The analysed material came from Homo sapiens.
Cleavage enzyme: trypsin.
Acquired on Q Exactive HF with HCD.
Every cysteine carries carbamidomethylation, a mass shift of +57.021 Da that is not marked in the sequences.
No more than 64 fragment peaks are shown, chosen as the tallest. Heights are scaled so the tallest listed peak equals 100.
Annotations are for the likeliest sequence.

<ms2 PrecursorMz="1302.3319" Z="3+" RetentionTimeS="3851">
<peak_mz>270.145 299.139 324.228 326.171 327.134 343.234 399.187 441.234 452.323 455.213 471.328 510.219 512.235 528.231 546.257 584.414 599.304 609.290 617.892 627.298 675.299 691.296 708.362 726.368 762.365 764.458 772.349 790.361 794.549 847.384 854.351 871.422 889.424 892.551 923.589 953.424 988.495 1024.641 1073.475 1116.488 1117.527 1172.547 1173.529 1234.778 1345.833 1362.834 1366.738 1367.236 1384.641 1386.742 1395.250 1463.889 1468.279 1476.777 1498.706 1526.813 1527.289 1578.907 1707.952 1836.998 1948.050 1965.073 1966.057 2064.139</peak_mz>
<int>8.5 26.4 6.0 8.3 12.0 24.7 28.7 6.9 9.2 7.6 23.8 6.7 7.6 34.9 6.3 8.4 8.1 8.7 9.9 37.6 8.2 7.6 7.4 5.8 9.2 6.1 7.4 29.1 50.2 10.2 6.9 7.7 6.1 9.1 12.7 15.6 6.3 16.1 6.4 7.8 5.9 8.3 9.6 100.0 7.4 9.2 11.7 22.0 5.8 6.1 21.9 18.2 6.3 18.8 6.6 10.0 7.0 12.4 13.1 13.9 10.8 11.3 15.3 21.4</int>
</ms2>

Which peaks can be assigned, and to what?
y3 at 343.234, y4 at 471.328, y5 at 584.414, y7 at 794.549, y8 at 923.589, y9 at 1024.641, y11 at 1234.778, y11^2+ at 617.892, y12 at 1362.834, y13 at 1463.889, y14 at 1578.907, y15 at 1707.952, y16 at 1836.998, y17 at 1965.073, y18 at 2064.139, y24^2+ at 1366.738, y25^2+ at 1395.250, y26^2+ at 1476.777, b2 at 327.134, b7 at 854.351, b8 at 953.424, b9 at 1116.488, y25-NH3^2+ at 1386.742, a2 at 299.139, int(PTA) at 270.145, int(PII) at 324.228, int(PEV) at 326.171, int(PTAE) at 399.187, int(PLTE) at 441.234, int(PIIK) at 452.323, int(PEVE) at 455.213, int(PTAEE) at 528.231, int(PTAEEV) at 627.298, y24^2+ isotope at 1367.236

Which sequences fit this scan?
* YYPTAEEVYGPEVETIVQEEDTQPLTEPIIKPVK, probability 99%

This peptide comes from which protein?
116 kDa U5 small nuclear ribonucleoprotein component (EFTUD2, Q15029), residues 65 to 98.

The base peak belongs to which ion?
Identity of m/z 1234.778: y11 - the last 11 residues (PLTEPIIKPVK), charge 1+.

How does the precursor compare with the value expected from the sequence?
Since the calculated m/z is 1302.3259, the error works out to +4.6 ppm.